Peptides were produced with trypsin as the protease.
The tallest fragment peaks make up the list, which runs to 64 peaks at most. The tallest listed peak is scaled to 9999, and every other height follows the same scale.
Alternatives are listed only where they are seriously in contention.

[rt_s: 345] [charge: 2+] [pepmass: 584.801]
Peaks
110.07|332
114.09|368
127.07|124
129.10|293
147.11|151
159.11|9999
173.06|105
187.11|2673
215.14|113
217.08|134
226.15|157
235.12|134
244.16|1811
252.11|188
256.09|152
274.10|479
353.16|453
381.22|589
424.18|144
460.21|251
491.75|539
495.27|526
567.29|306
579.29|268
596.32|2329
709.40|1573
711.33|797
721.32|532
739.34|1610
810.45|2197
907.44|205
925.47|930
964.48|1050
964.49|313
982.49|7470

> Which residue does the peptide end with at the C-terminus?
Lysine, i.e. K.

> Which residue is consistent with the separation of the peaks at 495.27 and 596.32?
Observed 101.05, residue mass 101.05, matched to threonine (T).

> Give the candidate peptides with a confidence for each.
SVGDTITNHPK
Assignment confidence: firm, 99%
Could also be: none close

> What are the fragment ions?
y1 at 147.11 | y3 at 381.22 | y4 at 495.27 | y5 at 596.32 | y6 at 709.40 | y7 at 810.45 | y8 at 925.47 | y9 at 982.49 | y9^2 at 491.75 | b2 at 187.11 | b5 at 460.21 | y1-H2O at 129.10 | y2-H2O at 226.15 | y5-NH3 at 579.29 | y9-H2O at 964.49 | a2 at 159.11 | internal GD at 173.06 | internal TI at 215.14 | internal DT at 217.08 | internal HP at 235.12 | internal NH at 252.11 | internal GDT-H2O at 256.09 | internal GDT at 274.10 | internal TNH at 353.16 | H immonium at 110.07

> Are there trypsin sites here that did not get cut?
No.

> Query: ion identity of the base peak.
Peak m/z 159.11 -> a2: the first 2 residues (SV), charge 1+, minus CO.

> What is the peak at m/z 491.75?
What appears at m/z 491.75 is y9^2, namely the last 9 residues (GDTITNHPK), charge 2+.

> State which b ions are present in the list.
b2 and b5.